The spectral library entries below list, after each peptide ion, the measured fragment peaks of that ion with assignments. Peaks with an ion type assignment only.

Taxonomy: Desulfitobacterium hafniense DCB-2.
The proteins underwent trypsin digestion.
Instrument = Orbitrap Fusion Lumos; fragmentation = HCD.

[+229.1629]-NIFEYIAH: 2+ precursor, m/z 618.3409
110.072  54 = imm H
120.082  13 = imm F
136.077  36 = imm Y
156.078  95 = y1
209.105  16 = y2-H2O
227.116  29 = y2
230.172  47 = tag ion
344.216  28 = b1
429.306  14 = a2
457.302  38 = b2
604.371  32 = b3
705.418  18 = a4
733.414  100 = b4
868.484  19 = a5
896.478  50 = b5
1009.563  9 = b6
Confidence in the match: firm, 99%

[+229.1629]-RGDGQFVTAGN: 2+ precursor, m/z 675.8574
120.082  51 = imm F
133.062  42 = y1
145.098  23 = int(TA-CO)
173.057  31 = y2-NH3
173.094  20 = int(TA)
190.084  45 = y2
230.116  10 = int(TAG)
230.172  7 = tag ion
261.121  10 = y3
362.170  6 = y4
372.207  61 = b5²⁺
386.275  15 = b1
445.742  100 = b6²⁺
495.276  58 = b7²⁺
536.795  79 = b8-H2O²⁺
541.299  14 = b3-NH3
545.801  60 = b8²⁺
558.324  32 = b3
572.314  8 = b9-H2O²⁺
581.319  15 = b9²⁺
598.319  7 = b4-NH3
609.832  11 = b10²⁺
615.347  15 = b4
667.344  29 = precursor-NH3²⁺
715.411  18 = a5
726.379  43 = b5-NH3
743.406  55 = b5
862.480  75 = a6
873.450  34 = b6-NH3
890.475  68 = b6
961.549  69 = a7
972.519  11 = b7-NH3
989.545  32 = b7
1062.598  23 = a8
1072.579  13 = b8-H2O
1090.593  11 = b8
1218.659  5 = b10
Confidence in the match: firm, 99%

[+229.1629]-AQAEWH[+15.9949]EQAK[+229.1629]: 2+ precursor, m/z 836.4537
110.072  5 = imm H
230.172  100 = tag ion
273.215  34 = a1
301.210  45 = b1
376.279  43 = y1
429.270  37 = b2
447.316  17 = y2
500.306  17 = b3
629.351  35 = b4
704.419  13 = y4
815.433  11 = b5
840.446  25 = y5-NH3
857.471  11 = y5
968.480  19 = b6
1043.553  25 = y6
1172.595  14 = y7
1225.593  14 = b8
1243.632  16 = y8
1296.630  13 = b9
Confidence in the match: good, 90%

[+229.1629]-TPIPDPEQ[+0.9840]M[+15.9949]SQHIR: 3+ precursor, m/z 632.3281
110.072  7 = imm H
175.120  19 = y1
183.151  9 = int(PI-CO)
185.093  10 = int(PD-CO)
199.109  18 = int(PE-CO)
211.146  6 = int(PI)
213.089  31 = int(PD)
227.104  22 = int(PE)
230.172  22 = tag ion
288.205  10 = y2
303.225  9 = a1
331.220  65 = b1
356.148  9 = int(PEQ[+0.9840])
408.238  3 = y3-NH3
425.265  11 = y3
428.274  5 = b2
439.186  5 = int(PDPE)
513.364  32 = a3
539.771  7 = y9-CH4SO²⁺
540.273  8 = y9-CH4SO²⁺ isotope
541.359  100 = b3
553.324  8 = y4
562.765  3 = y9-H2O²⁺
571.771  11 = y9²⁺
623.330  3 = y5-NH3
640.357  20 = y5
723.394  21 = y6-CH4SO
753.439  73 = b5
787.392  9 = y6
852.438  36 = y7-CH4SO
916.437  11 = y7
979.534  3 = b7
981.480  21 = y8-CH4SO
1027.469  4 = y8-H2O
1045.478  6 = y8
1078.534  41 = y9-CH4SO
1125.514  3 = y9-NH3
1142.533  10 = y9
1193.559  3 = y10-CH4SO
1194.566  4 = y10-CH4SO isotope
Confidence in the match: firm, 99%